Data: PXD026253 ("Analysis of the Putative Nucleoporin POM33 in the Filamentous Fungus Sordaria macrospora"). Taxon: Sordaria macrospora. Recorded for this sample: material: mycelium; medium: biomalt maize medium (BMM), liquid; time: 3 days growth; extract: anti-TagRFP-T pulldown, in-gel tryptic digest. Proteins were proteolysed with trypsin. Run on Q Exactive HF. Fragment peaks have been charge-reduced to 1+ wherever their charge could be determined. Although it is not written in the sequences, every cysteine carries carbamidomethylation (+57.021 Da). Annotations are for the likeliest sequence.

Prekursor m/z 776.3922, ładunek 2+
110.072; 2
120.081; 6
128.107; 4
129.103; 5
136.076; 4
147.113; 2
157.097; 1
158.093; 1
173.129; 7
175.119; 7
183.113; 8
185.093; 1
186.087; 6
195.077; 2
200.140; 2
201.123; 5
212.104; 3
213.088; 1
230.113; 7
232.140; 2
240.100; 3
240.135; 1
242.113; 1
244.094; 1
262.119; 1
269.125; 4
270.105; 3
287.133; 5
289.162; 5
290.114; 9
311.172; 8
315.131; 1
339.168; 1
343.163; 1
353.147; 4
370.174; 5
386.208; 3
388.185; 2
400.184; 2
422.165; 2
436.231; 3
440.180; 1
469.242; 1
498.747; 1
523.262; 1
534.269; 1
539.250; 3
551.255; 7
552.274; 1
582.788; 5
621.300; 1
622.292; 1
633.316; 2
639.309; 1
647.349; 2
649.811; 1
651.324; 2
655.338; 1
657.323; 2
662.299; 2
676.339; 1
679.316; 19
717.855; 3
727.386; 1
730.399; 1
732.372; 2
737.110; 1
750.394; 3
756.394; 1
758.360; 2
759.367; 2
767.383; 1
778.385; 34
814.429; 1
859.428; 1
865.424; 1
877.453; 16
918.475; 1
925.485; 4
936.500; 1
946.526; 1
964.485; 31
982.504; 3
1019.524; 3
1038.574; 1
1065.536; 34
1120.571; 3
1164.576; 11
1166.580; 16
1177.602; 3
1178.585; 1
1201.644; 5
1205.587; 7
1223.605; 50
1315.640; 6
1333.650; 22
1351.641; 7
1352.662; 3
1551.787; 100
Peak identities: y(1) = 175.119; y(2) = 289.162; y(3) = 436.231; y(4) = 551.255; y(5) = 679.316; y(6) = 778.385; y(7) = 877.453; y(8) = 964.485; y(9) = 1065.536; y(10) = 1166.580; y(11) = 1223.605; y(12)^2+ = 676.339; b(2) = 201.123; b(4) = 386.208; y(1)-NH3 = 158.093; y(11)-H2O = 1205.587; y(12)-H2O = 1333.650; y(13)-H2O^2+ = 717.855; b(2)-H2O = 183.113; b(3)-H2O = 311.172; b(5)-H2O = 469.242; b(7)-H2O = 657.323; b(8)-H2O = 756.394; a(2) = 173.129; parent-H2O^2+ = 767.383; parent = 1551.787; internal QG = 186.087; internal TQ-H2O = 212.104; internal TQ = 230.113; internal QS[Formyl] = 244.094; internal FN = 262.119; internal TQG-H2O = 269.125; internal TQG = 287.133; internal VQS[Formyl] = 343.163; internal TQGT = 388.185; immonium F = 120.081
Rank 1: VTQGTTSVVQS[Formyl]FNR, probability 90%
Elemental formula: C65H106N20O24; Calculated monoisotopic mass: 1550.7689 Da; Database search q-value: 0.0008; Neutral mass: 1550.770 Da